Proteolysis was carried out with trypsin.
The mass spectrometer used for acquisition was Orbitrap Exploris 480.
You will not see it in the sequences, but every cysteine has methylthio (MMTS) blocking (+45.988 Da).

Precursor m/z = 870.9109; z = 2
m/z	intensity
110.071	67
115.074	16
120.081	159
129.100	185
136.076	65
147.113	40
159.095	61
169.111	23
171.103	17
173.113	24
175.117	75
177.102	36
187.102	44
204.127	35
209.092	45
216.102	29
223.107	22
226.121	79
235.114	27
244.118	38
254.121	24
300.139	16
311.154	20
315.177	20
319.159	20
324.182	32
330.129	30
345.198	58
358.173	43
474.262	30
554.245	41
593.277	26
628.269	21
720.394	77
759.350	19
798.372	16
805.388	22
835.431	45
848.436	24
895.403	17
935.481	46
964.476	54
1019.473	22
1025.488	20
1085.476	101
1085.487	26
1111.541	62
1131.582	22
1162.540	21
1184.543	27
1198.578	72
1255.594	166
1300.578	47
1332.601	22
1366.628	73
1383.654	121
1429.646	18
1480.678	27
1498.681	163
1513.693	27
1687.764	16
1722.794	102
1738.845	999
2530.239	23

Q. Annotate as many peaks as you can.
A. 175.117 = y1, 474.262 = y4, 835.431 = y7, 964.476 = y8, 1111.541 = y9, 1198.578 = y10, 1255.594 = y11, 1383.654 = y12, 1498.681 = y13, 358.173 = b3, 1366.628 = y12-NH3, 1480.678 = y13-H2O, 805.388 = y14-NH3 2+, 226.121 = b2-NH3, 759.350 = b7-H2O, 120.081 = Imm-F

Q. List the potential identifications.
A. NKDQGSFEDFVEGLR (prob. 99%)

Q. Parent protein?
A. Myosin light polypeptide 6 (EOD39_20495, A0A444UV94, Acipenser ruthenus), residues 21 to 35 (shared; other genes: 1).

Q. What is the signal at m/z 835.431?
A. Identity of m/z 835.431: y7 - the last 7 residues (DFVEGLR), charge 1+.

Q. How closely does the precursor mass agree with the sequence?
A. theoretical_mz=870.9130; error=-2.4 ppm.